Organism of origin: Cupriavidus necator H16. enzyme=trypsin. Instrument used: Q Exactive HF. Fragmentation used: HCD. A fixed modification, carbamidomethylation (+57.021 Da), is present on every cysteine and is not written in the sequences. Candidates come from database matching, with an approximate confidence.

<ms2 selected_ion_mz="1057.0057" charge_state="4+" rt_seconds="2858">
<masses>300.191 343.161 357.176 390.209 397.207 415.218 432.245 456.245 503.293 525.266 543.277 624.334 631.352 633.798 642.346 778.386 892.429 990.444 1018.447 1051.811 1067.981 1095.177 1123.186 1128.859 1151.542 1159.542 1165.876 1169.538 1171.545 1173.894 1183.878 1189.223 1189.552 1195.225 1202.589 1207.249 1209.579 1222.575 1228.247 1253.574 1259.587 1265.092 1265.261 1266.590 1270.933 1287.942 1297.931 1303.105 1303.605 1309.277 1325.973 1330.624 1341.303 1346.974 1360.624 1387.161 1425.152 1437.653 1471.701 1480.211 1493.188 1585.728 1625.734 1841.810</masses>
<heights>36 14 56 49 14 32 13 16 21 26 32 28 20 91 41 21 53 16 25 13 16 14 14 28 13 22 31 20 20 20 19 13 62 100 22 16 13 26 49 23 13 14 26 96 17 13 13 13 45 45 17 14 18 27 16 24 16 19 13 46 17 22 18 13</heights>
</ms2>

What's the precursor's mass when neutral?
Neutral mass: 4223.994 Da; formula: (m/z − 1.00728) × 4.

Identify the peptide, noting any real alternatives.
SVLDQVAQTLGQHQDVSANVVGHTDSTGNPNYNM[+15.9949]QLSQR (firm)

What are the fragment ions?
390.21 y3, 503.29 y4, 631.35 y5, 778.39 y6, 892.43 y7, 1169.54 y9, 1266.59 y10, 633.80 y10^2+, 1437.65 y12, 1625.73 y14, 1841.81 y16, 1018.45 y18^2+, 1067.98 y19^2+, 1253.57 y23^2+, 1303.11 y24^2+, 1360.62 y25^2+, 1493.19 y27^2+, 1095.18 y30^3+, 1128.86 y31^3+, 1171.55 y32^3+, 1195.23 y33^3+, 1228.25 y34^3+, 1270.93 y35^3+, 1309.28 y36^3+, 1346.97 y37^3+, 300.19 b3, 415.22 b4, 543.28 b5, 642.35 b6, 1480.21 b29^2+, 1202.59 y10-64, 397.21 b4-18, 525.27 b5-18, 624.33 b6-18, 1471.70 b29-17^2+, 343.16 int. DQV, 357.18 int. LDQ, 456.25 int. VLDQ

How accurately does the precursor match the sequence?
+1.1 ppm, based on a calculated m/z of 1057.0045.

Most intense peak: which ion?
The peak at m/z 1195.225 belongs to y33^3+, i.e. the last 33 residues (AQTLGQHQDVSANVVGHTDSTGNPNYNMQLSQR), charge 3+.

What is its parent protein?
OmpA family protein (H16_A2944, Q0K7K1), residues 120 to 158.